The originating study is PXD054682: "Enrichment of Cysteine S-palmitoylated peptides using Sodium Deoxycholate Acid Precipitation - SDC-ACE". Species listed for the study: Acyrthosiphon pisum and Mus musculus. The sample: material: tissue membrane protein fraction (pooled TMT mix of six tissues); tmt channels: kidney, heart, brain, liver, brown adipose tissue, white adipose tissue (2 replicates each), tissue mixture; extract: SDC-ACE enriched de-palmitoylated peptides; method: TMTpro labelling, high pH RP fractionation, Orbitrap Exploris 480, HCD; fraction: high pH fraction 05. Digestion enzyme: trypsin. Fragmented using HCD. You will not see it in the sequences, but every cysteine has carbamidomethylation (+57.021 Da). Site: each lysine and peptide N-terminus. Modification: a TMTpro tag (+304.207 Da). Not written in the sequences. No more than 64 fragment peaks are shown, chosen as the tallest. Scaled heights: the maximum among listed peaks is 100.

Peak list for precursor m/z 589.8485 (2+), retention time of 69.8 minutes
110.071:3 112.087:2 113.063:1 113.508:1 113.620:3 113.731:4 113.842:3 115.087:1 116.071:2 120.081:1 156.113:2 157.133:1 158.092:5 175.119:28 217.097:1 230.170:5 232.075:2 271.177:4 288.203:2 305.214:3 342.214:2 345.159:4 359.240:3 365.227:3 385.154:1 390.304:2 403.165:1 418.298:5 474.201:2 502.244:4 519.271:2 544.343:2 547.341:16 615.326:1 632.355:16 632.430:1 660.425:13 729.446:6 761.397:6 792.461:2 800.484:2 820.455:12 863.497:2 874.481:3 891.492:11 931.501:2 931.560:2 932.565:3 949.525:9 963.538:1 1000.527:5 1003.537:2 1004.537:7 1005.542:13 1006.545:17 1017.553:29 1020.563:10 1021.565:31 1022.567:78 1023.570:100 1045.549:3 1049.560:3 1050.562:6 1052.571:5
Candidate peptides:
1) LEICALR: toss-up
2) LELCALR: toss-up
Precursor neutral mass: 1177.682 Da
Peak labels for the first candidate: y1 (175.119), y5 (632.355), b2 (547.341), b3 (660.425), b4 (820.455), b5 (891.492), y6 (761.397), b1 (418.298), y1-NH3 (158.092), internal-ICA (345.159), y4-NH3 (502.244), y2-NH3 (271.177), whole tag (305.214), y3 (359.240), y4 (519.271), immonium R-NH3 (112.087), a1 (390.304), a4 (792.461), a5 (863.497), y2 (288.203), y3-NH3 (342.214), internal-EICA (474.201), a3 (632.430), y5-NH3 (615.326), internal-EIC (403.165), internal-EIC-H2O (385.154)